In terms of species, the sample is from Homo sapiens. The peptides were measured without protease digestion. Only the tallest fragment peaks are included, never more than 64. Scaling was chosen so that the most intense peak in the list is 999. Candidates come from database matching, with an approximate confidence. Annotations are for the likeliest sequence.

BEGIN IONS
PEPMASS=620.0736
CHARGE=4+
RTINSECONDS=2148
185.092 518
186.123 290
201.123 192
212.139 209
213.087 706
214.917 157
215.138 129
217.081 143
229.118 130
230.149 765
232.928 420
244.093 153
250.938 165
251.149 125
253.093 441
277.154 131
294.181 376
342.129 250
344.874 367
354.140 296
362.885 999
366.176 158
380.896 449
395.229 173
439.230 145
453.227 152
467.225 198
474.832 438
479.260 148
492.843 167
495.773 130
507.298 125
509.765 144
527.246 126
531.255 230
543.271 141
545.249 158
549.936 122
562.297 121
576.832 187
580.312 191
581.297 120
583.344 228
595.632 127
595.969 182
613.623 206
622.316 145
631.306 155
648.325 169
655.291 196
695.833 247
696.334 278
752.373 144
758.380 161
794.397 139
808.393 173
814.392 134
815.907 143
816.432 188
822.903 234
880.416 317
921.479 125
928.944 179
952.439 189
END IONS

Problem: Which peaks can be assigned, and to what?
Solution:
213.09 b2
185.09 a2
294.18 y2
354.14 internal THD
696.33 b12 2+ isotope
342.13 b3
695.83 b12 2+
467.23 internal LTHD
928.94 b16 2+
395.23 y3
366.18 internal HDI
631.31 b11 2+
453.23 b8 2+
479.26 y8-NH3 2+
622.32 b6-H2O
509.77 b9 2+
752.37 b13 2+
277.15 y2-NH3
527.25 b5

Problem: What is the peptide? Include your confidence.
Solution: PDEGKLQHLENELTHDIITKF, 0.99

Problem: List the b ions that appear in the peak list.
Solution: b2, b3, b5, b8, b9, b11, b12, b13 and b16.

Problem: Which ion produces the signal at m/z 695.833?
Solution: It is b12 2+ at m/z 695.833: the first 12 residues (PDEGKLQHLENE), charge 2+.

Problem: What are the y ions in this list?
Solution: y2 and y3.

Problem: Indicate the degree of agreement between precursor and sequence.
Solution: The computed m/z is 620.0722; the error is therefore +2.2 ppm.